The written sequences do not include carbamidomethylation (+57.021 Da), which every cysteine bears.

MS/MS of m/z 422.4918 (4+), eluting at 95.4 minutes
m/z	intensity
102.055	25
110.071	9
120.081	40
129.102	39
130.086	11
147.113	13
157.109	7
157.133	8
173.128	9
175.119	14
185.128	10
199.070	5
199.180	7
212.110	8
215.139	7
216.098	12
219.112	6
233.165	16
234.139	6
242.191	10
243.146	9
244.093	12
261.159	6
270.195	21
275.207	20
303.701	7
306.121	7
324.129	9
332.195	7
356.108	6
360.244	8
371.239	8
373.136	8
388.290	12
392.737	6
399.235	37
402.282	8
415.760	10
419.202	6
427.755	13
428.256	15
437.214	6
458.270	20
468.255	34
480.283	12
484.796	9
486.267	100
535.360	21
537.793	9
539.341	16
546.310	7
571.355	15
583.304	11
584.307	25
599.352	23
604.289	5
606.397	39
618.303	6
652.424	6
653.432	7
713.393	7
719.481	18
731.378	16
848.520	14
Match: EGHLPSVLAMIHVKR (0.90)
Chemical formula: C75H127N23O19S | Calculated mass: 1685.9399 Da | Precursor neutral mass: 1685.938 Da | Residues whose order the peaks leave open: E1-H3, P5-L8, A9-M10, V13-K14
Peak annotations:
- y1+, 175.119
- y3+, 402.282
- y4+, 539.341
- y5+, 652.424
- y7++, 427.755
- b3+, 324.129
- b4+, 437.214
- b4++, 219.112
- y1-H2O+, 157.109
- b3-H2O+, 306.121
- b4-H2O+, 419.202
- a1+, 102.055
- immonium H, 110.071

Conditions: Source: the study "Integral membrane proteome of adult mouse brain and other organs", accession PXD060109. The sample was prepared from Mus musculus. Label-free quantitative proteomics of integral membrane fractions from brain and other organs of adult wild-type mice, used to compare the abundance of calcium transport systems (PMCA, NCX, SERCA) across tissues. There is one run per tissue. Sample conditions: genotype: wild type; material: intestine; extract: integral membrane fraction (carbonate-extracted); time: adult. Protease used: trypsin.